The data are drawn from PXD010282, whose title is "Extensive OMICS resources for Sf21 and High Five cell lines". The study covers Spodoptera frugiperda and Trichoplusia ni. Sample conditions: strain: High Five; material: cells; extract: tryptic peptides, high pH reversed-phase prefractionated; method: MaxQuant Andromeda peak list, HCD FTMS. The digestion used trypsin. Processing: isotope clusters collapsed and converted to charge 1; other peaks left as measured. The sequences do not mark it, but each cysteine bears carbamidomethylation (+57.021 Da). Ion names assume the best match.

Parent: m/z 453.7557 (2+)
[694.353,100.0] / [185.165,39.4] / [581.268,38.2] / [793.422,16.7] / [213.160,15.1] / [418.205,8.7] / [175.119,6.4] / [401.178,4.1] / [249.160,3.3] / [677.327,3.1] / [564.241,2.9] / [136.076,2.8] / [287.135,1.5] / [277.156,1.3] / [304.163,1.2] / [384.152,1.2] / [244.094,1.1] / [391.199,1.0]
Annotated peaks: 175.119: y1, 304.163: y2, 418.205: y3, 581.268: y4, 694.353: y5, 793.422: y6, 213.160: b2, 287.135: y2-NH3, 401.178: y3-NH3, 564.241: y4-NH3, 677.327: y5-NH3, 185.165: a2, 244.094: int. NE, 249.160: int. IY-CO, 277.156: int. IY, 391.199: int. IYN, 136.076: immonium Y
Peptide matches:
1) LVIYNER: 99%
Chemical formula: C41H67N11O12; Intensity explained: 100%; Bonds covered: 6 of 6